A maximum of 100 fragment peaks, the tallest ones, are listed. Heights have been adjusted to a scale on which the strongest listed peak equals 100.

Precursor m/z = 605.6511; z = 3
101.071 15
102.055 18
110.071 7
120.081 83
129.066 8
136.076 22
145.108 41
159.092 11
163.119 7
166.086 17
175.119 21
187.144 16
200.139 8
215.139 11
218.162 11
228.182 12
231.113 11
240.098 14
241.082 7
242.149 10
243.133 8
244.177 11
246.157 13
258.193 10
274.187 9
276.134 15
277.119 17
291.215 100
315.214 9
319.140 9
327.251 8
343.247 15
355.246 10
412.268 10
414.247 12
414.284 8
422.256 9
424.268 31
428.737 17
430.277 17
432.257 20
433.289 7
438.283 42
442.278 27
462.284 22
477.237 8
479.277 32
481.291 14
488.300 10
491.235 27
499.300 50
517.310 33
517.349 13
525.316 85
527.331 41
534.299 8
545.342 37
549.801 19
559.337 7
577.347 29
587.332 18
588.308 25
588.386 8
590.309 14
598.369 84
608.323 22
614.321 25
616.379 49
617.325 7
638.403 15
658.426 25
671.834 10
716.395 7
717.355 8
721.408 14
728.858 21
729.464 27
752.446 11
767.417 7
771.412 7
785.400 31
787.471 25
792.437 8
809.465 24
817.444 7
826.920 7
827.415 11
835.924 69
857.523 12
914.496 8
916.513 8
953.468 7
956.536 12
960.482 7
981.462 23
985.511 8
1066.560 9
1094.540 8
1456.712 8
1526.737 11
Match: [+144.1021]-TLNDELEIIEGMK[+144.1021] + a sodium ion in place of a proton (+21.982 Da) (site open), probability 0.90
Source protein: 60 kDa heat shock protein, mitochondrial (Hspd1, P63038)
Position in protein: 206-218
Observed mass: 1813.931 Da
Identified fragments: immonium E 102.055; cleaved tag 145.108; a1 218.162; b1 246.157; y1-NH3 274.187; y1 291.215; y2 422.256; y3 479.277; y8++ 549.801; b4 588.308; y4-H2O 590.309; y4 608.323; y9++ 614.321; y10++ 671.834; b5 717.355; y5 721.408; y11++ 728.858; y12++ 785.400; a7 953.468; b7 981.462; y7 985.511; b8 1094.540; y11 1456.712

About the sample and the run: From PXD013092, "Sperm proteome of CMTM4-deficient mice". The origin of the sample is Mus musculus. Sample details: material: sperm; itraq mix: Cmtm4 knockout and wild type. Peptides were produced with trypsin as the protease. Instrument | Q Exactive.